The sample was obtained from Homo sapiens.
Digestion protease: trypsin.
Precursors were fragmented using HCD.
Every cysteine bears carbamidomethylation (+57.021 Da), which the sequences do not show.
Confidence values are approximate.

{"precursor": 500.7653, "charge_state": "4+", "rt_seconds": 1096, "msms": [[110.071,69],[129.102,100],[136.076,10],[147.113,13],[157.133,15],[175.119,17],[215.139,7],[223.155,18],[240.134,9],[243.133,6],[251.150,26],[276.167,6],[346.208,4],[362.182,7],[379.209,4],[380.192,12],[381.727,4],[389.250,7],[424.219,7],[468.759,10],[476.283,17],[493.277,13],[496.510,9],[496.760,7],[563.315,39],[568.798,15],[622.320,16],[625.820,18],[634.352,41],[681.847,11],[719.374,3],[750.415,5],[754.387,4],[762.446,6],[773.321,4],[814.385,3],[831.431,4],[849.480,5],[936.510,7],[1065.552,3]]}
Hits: {"HLEIEKNAESSKASSITR": "99%"}
Molecular formula: C83H142N26O31
Precursor mass error: -0.7 ppm
From protein: CAP-Gly domain-containing linker protein 1 (CLIP1, P30622)
Protein positions: 806-823
Precursor neutral mass: 1999.032 Da
Fragment annotation: 175.119: y1 | 276.167: y2 | 389.250: y3 | 476.283: y4 | 563.315: y5 | 634.352: y6 | 762.446: y7 | 381.727: y7^2+ | 849.480: y8 | 936.510: y9 | 468.759: y9^2+ | 1065.552: y10 | 568.798: y11^2+ | 625.820: y12^2+ | 754.387: y14^2+ | 251.150: b2 | 380.192: b3 | 493.277: b4 | 622.320: b5 | 750.415: b6 | 719.374: b13^2+ | 362.182: b3-H2O | 424.219: b7-NH3^2+ | 223.155: a2 | 496.510: p-NH3^4+ | 215.139: int(IT) | 243.133: int(LE) | 110.071: imm H | 496.760: p-NH3^4+ iso1